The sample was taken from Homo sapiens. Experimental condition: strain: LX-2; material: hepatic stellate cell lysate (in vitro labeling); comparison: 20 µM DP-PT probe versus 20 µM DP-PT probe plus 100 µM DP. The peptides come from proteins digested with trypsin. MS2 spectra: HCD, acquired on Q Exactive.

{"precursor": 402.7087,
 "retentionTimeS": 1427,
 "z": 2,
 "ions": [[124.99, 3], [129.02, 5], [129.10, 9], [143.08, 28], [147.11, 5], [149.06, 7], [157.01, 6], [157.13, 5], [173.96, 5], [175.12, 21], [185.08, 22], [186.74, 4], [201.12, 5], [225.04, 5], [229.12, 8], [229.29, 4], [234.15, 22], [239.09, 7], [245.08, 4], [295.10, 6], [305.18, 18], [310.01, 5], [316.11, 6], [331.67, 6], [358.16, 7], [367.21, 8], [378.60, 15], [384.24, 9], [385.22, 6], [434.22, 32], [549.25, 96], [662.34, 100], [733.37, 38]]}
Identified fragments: {"147.11": "y1 +K", "234.15": "y2 +S", "305.18": "y3 +A", "434.22": "y4 +E", "549.25": "y5 +D", "662.34": "y6 +I", "331.67": "y6(2+)", "733.37": "y7 +A", "143.08": "b2 +AA", "129.10": "y1-H2O", "201.12": "int ID-CO", "229.12": "int ID", "245.08": "int DE", "316.11": "int DEA", "358.16": "int IDE"}
Sequence: AAIDEASK (99%)
Modifications: none
Calculated mass: 803.4025 Da
Matched intensity: 73%
Protein: Apolipoprotein A-I (APOA1, P15497)
Residues: 253-260
Taxon: Bos taurus
Neutral mass: 803.403 Da
Termini: one end was not made by the enzyme
Stretches of unproven order: none